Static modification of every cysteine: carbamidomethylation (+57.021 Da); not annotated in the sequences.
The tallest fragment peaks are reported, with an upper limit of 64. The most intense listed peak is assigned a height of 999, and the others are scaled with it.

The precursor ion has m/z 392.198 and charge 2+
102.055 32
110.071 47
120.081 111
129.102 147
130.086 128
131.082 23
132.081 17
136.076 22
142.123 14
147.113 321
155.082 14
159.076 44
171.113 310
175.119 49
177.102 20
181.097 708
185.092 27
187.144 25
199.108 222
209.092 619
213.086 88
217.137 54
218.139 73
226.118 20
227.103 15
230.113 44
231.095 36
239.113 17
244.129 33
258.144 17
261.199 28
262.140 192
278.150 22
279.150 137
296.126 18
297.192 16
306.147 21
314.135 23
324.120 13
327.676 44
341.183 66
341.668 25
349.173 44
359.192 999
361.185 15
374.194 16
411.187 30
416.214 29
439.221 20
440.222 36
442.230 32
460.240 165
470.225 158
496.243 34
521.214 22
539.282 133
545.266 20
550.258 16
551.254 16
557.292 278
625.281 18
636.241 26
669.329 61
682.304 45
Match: EPPTPDK
Confidence in the match: 99%
Also possible: none close
Modifications: none; Monoisotopic mass: 782.3810 Da; Share of listed intensity explained: 62%; Bonds covered: 6 of 6; Taxon: Homo sapiens; Precursor neutral mass: 782.381 Da; Residues the ladder does not order: none
Fragment matches:
ion	m/z
a1	102.055
y1-H2O	129.102
y1-NH3	130.086
y1	147.113
internal-PD-CO	185.092
a2	199.108
b2-H2O	209.092
internal-PD	213.086
b2	227.103
y2-H2O	244.129
y2	262.140
y5²⁺	279.150
internal-TPD-H2O	296.126
b3-H2O	306.147
internal-TPD	314.135
y6²⁺	327.676
y3-H2O	341.183
y3	359.192
internal-PTPD	411.187
y4-H2O	442.230
y4	460.240
y5-H2O	539.282
y5	557.292

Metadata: Species listed for the study: Homo sapiens and Mus musculus. Recorded for this sample: material: pancreatic islets. Enzyme: trypsin. Run on Q Exactive, fragmented with HCD.